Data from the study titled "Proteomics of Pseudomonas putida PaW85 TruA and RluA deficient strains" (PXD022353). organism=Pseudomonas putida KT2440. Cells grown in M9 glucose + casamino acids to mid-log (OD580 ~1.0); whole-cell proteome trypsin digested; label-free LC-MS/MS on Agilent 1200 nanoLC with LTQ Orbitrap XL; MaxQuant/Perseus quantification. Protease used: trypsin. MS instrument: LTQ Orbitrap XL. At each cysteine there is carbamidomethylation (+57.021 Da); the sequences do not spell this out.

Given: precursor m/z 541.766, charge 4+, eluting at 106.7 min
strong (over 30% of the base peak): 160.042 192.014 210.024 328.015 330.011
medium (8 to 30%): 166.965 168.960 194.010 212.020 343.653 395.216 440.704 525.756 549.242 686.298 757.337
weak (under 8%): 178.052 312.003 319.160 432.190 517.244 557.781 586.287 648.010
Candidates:
1. RTHQNQDLGPFIAHEMNR (high)
PTMs: none; Formula: C91H142N32O28S; Calculated mass: 2163.0392 Da; Share of listed intensity explained: 26%; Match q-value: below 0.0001; From protein: NADH-quinone oxidoreductase subunit G (nuoG, Q88FH2); Protein positions: 133-150; Species: Pseudomonas putida; Precursor neutral mass: 2163.035 Da; Order not fixed by the main ion series: R1-H3, Q4-N5, Q6-D7, P10-I12, E15-R18
Annotation:
b5++ 319.160
y5++ 343.653
b3 395.216
b7-NH3++ 432.190
b7++ 440.704
b9-NH3++ 517.244
b9++ 525.756
y4 549.242
y9++ 557.781
y10++ 586.287
y5 686.298
y6 757.337